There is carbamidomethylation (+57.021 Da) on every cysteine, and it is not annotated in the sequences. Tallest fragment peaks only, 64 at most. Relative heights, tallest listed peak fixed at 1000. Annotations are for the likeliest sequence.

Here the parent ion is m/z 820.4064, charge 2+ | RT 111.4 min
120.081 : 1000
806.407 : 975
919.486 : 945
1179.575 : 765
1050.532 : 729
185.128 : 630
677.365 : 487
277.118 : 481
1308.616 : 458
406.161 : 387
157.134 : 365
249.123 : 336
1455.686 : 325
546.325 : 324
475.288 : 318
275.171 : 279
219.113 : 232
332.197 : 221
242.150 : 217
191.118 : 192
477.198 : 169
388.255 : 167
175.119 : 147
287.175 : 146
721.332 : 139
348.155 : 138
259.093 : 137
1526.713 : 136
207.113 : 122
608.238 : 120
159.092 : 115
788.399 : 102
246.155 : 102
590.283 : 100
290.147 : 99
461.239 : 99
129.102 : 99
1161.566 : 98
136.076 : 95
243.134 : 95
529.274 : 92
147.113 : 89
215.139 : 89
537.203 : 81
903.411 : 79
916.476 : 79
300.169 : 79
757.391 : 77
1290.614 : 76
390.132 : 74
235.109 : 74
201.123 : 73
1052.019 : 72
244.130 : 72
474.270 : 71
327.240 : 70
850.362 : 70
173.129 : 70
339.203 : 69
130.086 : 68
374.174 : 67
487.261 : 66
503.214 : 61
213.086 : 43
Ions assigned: 147.113 y1; 275.171 y3; 388.255 y4; 475.288 y5; 546.325 y6; 677.365 y7; 806.407 y8; 919.486 y9; 1050.532 y10; 1179.575 y11; 1308.616 y12; 1455.686 y13; 1526.713 y14; 185.128 b2; 332.197 b3; 461.239 b4; 590.283 b5; 129.102 y1-H2O; 130.086 y1-NH3; 201.123 y2-NH3; 788.399 y8-H2O; 1161.566 y11-H2O; 1290.614 y12-H2O; 157.134 a2; 191.118 int(AF-CO); 215.139 int(LE-CO); 219.113 int(AF); 242.150 int(LGA); 243.134 int(LE); 249.123 int(FE-CO); 259.093 int(EE); 277.118 int(FE); 348.155 int(AFE); 374.174 int(EML); 390.132 int(EEM); 406.161 int(FEE); 477.198 int(AFEE); 503.214 int(EEML); 537.203 int(FEEM); 120.081 immonium F
Sequences that fit: {"IAFEEMLEMASLGAK": 0.99}
Modifications: none; Calculated mass: 1638.7997 Da; Mass error: -0.9 ppm; Share of listed intensity explained: 84%; Cleavages seen: 13 of 14; Stretches of unproven order: G13-A14

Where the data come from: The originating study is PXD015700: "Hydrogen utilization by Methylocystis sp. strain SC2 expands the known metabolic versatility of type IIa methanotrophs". Taxon: Methylocystis hydrogenophila. Sample details: strain: SC2; material: cells. The enzyme used for digestion was trypsin. Instrument for these spectra: Q Exactive.